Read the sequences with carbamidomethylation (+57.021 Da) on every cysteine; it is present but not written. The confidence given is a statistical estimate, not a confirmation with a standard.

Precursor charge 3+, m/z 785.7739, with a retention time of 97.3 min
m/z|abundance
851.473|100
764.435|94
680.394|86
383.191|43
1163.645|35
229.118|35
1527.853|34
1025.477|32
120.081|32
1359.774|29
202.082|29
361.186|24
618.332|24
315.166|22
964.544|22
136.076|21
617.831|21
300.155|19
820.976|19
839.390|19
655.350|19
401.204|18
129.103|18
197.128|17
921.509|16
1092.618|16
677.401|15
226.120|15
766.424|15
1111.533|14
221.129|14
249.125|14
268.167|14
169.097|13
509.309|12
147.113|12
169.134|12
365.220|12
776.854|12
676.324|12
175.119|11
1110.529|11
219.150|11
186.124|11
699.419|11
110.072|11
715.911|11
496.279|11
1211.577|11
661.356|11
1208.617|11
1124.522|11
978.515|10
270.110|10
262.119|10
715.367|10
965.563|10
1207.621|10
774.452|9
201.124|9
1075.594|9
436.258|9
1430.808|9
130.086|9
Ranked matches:
1. LDATISNLPAPVAQLPVHQSGVK 0.99
PTMs: none
Molecular formula: C105H175N29O32
Calculated monoisotopic mass: 2354.2958 Da
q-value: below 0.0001
Neutral mass: 2354.300 Da
Peaks accounted for: 851.47 y8; 764.44 y15 2+; 680.39 y13 2+; 383.19 b4-H2O; 1163.65 y11; 229.12 b2; 1527.85 y15; 1359.77 y13; 202.08 int. SN; 315.17 int. ISN; 964.54 y9; 300.16 b3; 820.98 y16 2+; 655.35 y6; 401.20 b4; 129.10 y1-H2O; 197.13 int. PV; 921.51 y18 2+; 1092.62 y10; 268.17 int. APV; 169.10 int. PA; 509.31 int. PVAQL; 147.11 y1; 169.13 int. PV-CO; 365.22 int. PAPV; 110.07 immonium H; 715.91 y14 2+; 496.28 b5-H2O; 978.52 b10-H2O; 715.37 b7; 201.12 a2; 1075.59 b11-H2O; 436.26 int. PAPVA; 1430.81 y14; 130.09 y1-NH3

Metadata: Digested with trypsin. Which fragmentation method? HCD.